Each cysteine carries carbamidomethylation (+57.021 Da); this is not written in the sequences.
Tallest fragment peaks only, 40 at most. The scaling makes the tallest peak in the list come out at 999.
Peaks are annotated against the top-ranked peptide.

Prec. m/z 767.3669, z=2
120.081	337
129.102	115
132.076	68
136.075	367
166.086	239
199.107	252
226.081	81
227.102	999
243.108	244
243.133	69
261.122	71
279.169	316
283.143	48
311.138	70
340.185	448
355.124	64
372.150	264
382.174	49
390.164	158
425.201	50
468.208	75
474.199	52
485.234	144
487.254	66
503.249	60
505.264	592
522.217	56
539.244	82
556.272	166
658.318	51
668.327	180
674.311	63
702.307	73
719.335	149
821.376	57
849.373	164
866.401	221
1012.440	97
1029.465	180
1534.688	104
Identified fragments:
166.086 y1 +F
279.169 y2 +L
505.264 y4 +PE
668.327 y5 +Y
243.108 b2 +NQ
372.150 b3 +E
485.234 b4 +L
556.272 b5 +A
719.335 b6 +Y
866.401 b7 +F
1029.465 b8 +Y
487.254 y4-H2O
226.081 b2-NH3
355.124 b3-NH3
468.208 b4-NH3
539.244 b5-NH3
702.307 b6-NH3
849.373 b7-NH3
1012.440 b8-NH3
199.107 internal PE-CO
227.102 internal PE
243.133 internal EL
261.122 internal YP
283.143 internal YF-CO
311.138 internal YF
340.185 internal PEL
382.174 internal AYF
390.164 internal YPE
474.199 internal YFY
503.249 internal YPEL
120.081 Imm-F
136.075 Imm-Y
Peptide candidates:
  NQELAYFYPELF (confidence 99%)
Measured neutral mass: 1532.719 Da

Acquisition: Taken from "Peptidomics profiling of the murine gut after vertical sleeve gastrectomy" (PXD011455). Organism: Mus musculus. The sample: extract: 80% acetonitrile supernatant, HLB solid phase extraction, reduced and alkylated peptides. Keep in mind that nobody digested this sample with a protease before measuring it. Spectra from Q Exactive.